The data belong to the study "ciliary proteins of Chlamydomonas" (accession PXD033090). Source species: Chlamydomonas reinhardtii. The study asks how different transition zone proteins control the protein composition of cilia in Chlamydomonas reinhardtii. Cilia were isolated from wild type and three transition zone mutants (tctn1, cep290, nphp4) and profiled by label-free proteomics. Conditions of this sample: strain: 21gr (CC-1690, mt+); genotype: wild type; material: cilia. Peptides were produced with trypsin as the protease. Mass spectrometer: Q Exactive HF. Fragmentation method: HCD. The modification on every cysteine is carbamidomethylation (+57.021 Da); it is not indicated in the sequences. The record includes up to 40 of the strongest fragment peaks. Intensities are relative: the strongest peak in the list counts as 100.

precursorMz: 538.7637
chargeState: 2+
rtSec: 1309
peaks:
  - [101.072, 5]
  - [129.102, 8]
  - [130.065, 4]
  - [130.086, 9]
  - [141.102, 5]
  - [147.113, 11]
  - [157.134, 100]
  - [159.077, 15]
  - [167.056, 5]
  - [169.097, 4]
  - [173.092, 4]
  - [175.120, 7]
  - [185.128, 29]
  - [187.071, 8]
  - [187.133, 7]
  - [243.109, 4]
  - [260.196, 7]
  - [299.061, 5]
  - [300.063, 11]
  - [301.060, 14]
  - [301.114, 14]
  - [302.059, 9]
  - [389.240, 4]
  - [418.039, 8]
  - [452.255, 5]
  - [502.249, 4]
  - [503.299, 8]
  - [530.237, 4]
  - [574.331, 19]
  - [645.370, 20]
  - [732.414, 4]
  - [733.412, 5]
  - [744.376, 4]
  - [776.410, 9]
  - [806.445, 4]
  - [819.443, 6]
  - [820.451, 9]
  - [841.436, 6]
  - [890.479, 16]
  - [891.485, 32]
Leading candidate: DANMAASLQR
Conf.: very high, 99%
Monoisotopic mass: 1075.5080 Da; Source protein: Flagellar associated protein (CHLRE_03g171900v5, A0A2K3DX53); Protein positions: 487-496
Assignments: {"Q immonium": 101.072, "a2": 159.077, "y1": 175.120, "b2": 187.071, "b3": 301.114, "y4": 503.299, "y5": 574.331, "y6": 645.370, "y7": 776.410}